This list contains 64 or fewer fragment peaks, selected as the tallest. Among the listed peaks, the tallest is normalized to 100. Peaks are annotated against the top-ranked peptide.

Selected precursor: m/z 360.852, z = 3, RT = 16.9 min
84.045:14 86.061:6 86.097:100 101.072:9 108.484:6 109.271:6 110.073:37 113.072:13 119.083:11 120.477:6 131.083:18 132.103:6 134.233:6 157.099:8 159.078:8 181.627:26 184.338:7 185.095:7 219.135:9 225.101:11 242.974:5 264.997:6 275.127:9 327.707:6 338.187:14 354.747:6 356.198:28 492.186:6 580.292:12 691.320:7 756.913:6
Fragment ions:
132.10: y(1)
219.14: y(2)
356.20: y(3)
580.29: y(5)
338.19: y(3)-18
691.32: y(6)-17
131.08: internal GT-28
159.08: internal GT
275.13: internal HH
84.05: imm. Q-17
86.10: imm. L/I
101.07: imm. Q
110.07: imm. H
Putative IDs:
* LGTTQSHHSL (medium)
Observed mass: 1079.534 Da

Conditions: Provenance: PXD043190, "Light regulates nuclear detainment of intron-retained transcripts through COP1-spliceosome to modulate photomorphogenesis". Origin (species): Arabidopsis thaliana. Recorded for this sample: genotype: DCS2 overexpression (YFP tag); treatment: immunoprecipitation bait DCS2 (YFP tag). Digested with trypsin. Instrument: Orbitrap Fusion; fragmentation: HCD.